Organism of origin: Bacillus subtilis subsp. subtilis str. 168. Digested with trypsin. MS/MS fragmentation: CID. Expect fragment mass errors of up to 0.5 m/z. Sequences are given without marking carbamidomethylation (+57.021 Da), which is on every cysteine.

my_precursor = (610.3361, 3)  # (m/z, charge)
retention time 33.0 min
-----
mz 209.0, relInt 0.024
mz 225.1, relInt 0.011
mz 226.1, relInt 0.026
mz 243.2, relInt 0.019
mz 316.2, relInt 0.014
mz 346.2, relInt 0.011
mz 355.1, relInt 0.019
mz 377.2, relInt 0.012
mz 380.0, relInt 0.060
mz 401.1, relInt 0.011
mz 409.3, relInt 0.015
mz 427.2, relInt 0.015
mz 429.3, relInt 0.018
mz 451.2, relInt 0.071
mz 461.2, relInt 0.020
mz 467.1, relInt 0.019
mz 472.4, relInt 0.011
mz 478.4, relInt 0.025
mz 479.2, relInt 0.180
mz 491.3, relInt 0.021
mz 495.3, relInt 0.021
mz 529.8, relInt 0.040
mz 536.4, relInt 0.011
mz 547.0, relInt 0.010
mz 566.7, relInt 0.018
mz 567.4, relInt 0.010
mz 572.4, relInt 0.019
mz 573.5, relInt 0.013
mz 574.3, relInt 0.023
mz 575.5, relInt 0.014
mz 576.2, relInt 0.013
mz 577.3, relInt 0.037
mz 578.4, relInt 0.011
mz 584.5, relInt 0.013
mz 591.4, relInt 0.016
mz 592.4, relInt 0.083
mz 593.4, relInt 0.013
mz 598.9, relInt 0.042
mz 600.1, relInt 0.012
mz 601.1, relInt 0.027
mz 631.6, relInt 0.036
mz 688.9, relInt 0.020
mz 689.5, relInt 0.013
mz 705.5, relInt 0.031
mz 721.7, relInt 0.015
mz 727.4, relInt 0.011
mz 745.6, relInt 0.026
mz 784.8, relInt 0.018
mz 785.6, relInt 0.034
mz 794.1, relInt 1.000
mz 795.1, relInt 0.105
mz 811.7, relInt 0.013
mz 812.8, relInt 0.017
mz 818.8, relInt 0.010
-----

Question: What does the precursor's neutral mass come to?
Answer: 1827.986 Da, found by subtracting 1.00728 from the m/z and multiplying the difference by 3.

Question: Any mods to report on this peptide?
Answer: No reportable modification.

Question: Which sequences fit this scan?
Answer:
  NKPLDETVNLKSIAMR	high

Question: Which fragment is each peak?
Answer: 226.1 [b2-NH3], 479.2 [b13-H2O³⁺], 529.8 [y14³⁺], 577.3 [y5], 578.4 [y5 M+1], 631.6 [y11²⁺], 688.9 [y12²⁺], 705.5 [y6], 745.6 [y13²⁺], 794.1 [y14²⁺]